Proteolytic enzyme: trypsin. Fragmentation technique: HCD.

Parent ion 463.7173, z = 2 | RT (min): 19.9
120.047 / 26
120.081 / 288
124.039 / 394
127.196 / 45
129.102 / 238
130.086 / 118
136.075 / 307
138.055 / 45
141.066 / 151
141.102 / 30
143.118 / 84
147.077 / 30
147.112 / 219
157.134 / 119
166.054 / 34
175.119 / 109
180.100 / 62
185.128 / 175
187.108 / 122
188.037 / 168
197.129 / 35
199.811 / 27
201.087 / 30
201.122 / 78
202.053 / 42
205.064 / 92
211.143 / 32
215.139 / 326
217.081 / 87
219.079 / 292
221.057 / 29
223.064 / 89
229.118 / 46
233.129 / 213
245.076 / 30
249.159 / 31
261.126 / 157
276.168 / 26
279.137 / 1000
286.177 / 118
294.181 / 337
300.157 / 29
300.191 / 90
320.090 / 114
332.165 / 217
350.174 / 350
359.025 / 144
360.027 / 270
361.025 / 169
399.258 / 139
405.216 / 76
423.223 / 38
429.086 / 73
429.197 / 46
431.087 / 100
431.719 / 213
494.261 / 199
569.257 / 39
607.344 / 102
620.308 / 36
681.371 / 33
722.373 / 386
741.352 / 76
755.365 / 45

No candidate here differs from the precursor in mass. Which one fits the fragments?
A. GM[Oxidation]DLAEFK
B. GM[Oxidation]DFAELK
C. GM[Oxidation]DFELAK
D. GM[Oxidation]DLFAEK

A - GM[Oxidation]DLAEFK.

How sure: high, 99%
Ions assigned: {"722.37": "y6", "294.18": "y2", "120.08": "Imm-F", "129.10": "y1-18", "147.11": "y1", "431.72": "precursor-64^2", "494.26": "y4", "141.07": "b2-64", "130.09": "y1-17", "320.09": "b3", "607.34": "y5", "205.06": "b2", "405.22": "y3-18", "429.20": "int. DLAE", "569.26": "b6-64", "423.22": "y3", "300.16": "int. DLA", "276.17": "y2-18"}